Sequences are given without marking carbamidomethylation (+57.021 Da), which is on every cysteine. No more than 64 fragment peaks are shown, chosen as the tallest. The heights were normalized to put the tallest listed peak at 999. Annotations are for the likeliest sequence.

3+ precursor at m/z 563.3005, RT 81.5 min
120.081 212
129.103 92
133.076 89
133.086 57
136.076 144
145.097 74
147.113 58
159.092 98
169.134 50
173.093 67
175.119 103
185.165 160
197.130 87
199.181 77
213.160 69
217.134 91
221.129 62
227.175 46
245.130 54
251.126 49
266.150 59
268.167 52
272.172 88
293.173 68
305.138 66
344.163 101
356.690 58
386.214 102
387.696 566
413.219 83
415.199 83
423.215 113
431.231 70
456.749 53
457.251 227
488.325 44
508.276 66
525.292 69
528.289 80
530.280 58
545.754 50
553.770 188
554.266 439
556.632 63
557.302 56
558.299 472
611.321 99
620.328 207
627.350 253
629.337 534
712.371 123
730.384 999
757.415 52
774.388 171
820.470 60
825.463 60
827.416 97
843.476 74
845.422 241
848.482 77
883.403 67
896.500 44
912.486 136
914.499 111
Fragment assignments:
m/z 730.384: y7
m/z 629.337: y6
m/z 558.299: y5
m/z 627.350: b6
m/z 845.422: b8
m/z 457.251: y4
m/z 120.081: imm F
m/z 620.328: y12-18^2+
m/z 774.388: b7
m/z 712.371: y7-18
m/z 914.499: y9
m/z 175.119: y1
m/z 386.214: y3
m/z 344.163: int(PVM[Oxidation])
m/z 611.321: y6-18
m/z 827.416: b8-18
m/z 217.134: a2
m/z 272.172: y2
m/z 197.130: int(VP)
m/z 415.199: int(PVM[Oxidation]A)
m/z 413.219: b4-18
m/z 528.289: int(PVM[Oxidation]AL)
m/z 145.097: int(TA-28)
m/z 843.476: y8
m/z 431.231: b4
m/z 173.093: int(TA)
m/z 825.463: y8-18
m/z 356.690: y7-18^2+
m/z 557.302: parent-18^3+
m/z 245.130: b2
m/z 169.134: int(VP-28)
m/z 896.500: y9-18
Proposed peptide: FPSVPVM[Oxidation]ALTATANPR [98%]
Formula: C75H122N20O22S
Error: +2.0 ppm
Intensity explained: 61%
Bonds covered: 12 of 15
Protein match: RecQ-like DNA helicase BLM (BLM, P54132)
Location: 821-836
Organism: Homo sapiens
Residues whose order the peaks leave open: F1-P2, S3-V4, P5-V6

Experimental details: The sample material stems from Homo sapiens. Conditions of this sample: strain: U2OS; treatment: hydroxyurea; time: 2 h; extract: His10-SUMO-2 conjugate purification (denaturing). The enzyme used for digestion was trypsin. Fragmentation = HCD.